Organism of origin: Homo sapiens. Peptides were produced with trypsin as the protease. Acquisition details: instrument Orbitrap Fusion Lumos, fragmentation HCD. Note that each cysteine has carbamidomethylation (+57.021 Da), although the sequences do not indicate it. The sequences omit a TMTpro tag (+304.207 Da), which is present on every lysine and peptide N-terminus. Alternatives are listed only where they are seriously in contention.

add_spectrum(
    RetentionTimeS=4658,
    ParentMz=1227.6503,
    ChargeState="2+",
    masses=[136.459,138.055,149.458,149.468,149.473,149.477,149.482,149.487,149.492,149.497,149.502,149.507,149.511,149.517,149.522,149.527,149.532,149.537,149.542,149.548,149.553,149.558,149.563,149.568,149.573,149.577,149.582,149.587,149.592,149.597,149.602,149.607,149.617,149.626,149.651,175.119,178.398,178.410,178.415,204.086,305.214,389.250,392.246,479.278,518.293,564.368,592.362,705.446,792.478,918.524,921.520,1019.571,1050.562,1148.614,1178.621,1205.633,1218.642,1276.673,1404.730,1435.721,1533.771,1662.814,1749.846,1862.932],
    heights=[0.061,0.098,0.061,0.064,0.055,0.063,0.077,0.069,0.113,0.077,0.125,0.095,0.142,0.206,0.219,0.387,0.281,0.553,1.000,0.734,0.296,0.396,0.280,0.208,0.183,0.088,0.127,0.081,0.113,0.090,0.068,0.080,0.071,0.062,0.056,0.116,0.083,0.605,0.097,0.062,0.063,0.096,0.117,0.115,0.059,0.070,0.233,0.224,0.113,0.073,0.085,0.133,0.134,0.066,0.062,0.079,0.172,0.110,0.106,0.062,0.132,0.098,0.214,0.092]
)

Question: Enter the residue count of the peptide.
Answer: 19 residues.

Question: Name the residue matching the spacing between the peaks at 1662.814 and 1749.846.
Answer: The peaks are 87.032 apart, matching serine (S) with residue mass 87.032.

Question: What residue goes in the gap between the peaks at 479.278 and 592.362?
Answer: The residue matching the gap of 113.084 is leucine or isoleucine (L/I), residue mass 113.084.

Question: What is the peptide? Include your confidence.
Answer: SSLLSEEQQETSTLVETIR (confidence 99%)

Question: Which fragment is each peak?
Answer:
ion	m/z
y1	175.119
y3	389.250
y4	518.293
y8	918.524
y9	1019.571
y10	1148.614
y11	1276.673
y12	1404.730
y13	1533.771
y14	1662.814
y15	1749.846
y16	1862.932
b1	392.246
b2	479.278
b3	592.362
b4	705.446
b5	792.478
b6	921.520
b7	1050.562
b8	1178.621
b10	1435.721
a3	564.368
precursor-H2O^2+	1218.642
cleaved tag	305.214

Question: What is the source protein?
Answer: DENN domain-containing protein 4C (DENND4C, Q5VZ89), residues 1798 to 1816.

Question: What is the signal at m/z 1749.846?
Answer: m/z 1749.846 = y15; the last 15 residues (SEEQQETSTLVETIR), charge 1+.

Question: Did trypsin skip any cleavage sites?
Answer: No missed sites.